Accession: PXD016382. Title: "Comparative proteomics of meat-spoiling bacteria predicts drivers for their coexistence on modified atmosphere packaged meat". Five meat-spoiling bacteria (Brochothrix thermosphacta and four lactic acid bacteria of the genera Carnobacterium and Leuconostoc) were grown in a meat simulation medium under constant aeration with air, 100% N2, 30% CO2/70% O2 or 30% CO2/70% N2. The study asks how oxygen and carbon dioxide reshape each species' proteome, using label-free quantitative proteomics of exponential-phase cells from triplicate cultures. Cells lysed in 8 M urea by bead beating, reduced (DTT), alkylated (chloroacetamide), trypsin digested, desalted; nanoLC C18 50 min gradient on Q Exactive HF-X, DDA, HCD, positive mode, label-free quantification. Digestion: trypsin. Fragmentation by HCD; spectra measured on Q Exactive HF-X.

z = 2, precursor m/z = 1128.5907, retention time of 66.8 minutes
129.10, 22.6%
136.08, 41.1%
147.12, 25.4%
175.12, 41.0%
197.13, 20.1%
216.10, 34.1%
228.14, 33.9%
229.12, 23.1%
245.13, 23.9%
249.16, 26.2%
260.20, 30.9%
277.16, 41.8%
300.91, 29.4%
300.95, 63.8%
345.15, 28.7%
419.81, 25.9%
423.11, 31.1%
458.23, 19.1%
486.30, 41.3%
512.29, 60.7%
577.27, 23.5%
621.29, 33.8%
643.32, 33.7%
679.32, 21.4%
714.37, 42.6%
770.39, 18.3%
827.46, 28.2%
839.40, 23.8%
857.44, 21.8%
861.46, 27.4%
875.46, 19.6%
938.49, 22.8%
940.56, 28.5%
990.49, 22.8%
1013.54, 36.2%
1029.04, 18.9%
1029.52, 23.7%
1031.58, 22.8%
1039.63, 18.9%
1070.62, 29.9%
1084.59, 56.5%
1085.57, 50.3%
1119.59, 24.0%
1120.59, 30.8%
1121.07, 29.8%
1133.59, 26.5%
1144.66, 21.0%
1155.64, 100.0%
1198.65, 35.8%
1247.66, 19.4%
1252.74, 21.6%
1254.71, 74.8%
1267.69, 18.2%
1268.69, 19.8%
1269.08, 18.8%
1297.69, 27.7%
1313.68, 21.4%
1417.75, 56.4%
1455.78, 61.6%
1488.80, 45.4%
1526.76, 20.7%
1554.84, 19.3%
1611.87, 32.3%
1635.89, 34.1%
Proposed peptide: YLSQEFAYVAASVLAMHDIK
Probability: 99%
PTMs: none
Molecular formula: C104H158N24O30S
Calculated monoisotopic mass: 2255.1296 Da
Intensity explained: 45%
Backbone bonds with an ion: 14 of 19
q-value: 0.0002
Neutral mass: 2255.167 Da
Residues whose order the peaks leave open: Y1-L2, S3-E5, S12-V13, H17-D18
Peak assignments: [(129.10, "y1-18"), (136.08, "Imm-Y"), (147.12, "y1"), (249.16, "a2"), (260.20, "y2"), (277.16, "b2"), (345.15, "SQE internal"), (458.23, "LSQE internal"), (512.29, "y4"), (621.29, "b5"), (643.32, "y5"), (714.37, "y6"), (827.46, "y7"), (839.40, "b7"), (938.49, "y17-17^2+"), (990.49, "y18^2+"), (1013.54, "y9"), (1084.59, "y10"), (1119.59, "precursor-18^2+"), (1155.64, "y11"), (1254.71, "y12"), (1417.75, "y13"), (1488.80, "y14"), (1635.89, "y15")]